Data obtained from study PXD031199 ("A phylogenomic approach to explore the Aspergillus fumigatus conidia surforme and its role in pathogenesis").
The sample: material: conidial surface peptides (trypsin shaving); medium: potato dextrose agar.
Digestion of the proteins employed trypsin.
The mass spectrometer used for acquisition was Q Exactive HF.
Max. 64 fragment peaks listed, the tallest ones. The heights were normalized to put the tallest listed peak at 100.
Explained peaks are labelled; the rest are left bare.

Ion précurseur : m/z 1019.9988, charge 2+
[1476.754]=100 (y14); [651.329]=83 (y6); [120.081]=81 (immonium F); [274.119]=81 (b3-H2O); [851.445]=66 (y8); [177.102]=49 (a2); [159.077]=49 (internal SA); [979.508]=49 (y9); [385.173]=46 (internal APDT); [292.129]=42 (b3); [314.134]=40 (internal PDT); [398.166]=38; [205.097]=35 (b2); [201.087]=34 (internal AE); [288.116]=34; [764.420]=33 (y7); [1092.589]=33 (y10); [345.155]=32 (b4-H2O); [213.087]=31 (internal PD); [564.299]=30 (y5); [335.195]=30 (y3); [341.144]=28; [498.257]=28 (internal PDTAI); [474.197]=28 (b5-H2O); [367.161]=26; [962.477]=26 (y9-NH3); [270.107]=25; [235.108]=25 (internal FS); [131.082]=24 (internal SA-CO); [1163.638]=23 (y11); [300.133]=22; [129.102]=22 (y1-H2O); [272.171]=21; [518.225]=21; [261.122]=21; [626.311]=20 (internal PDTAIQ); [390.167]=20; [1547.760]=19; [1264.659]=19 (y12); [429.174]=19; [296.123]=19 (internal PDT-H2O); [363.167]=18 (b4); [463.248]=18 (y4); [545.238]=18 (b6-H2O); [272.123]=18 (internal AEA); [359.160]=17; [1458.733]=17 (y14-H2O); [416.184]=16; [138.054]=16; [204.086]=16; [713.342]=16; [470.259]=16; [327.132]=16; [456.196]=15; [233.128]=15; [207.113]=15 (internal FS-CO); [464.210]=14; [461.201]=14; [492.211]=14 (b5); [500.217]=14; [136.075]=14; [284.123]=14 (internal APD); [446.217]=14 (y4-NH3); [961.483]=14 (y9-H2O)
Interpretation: GFSAEAPDTAIQSLSTQSTK [0.99]
Backbone bonds with an ion: 15 of 19
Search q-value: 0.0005
Source protein: Uncharacterized protein (AFUA_1G07500, Q4WJ24)
Location: 54-73
Measured neutral mass: 2037.983 Da
Stretches of unproven order: G1-F2, P7-D8, S18-K20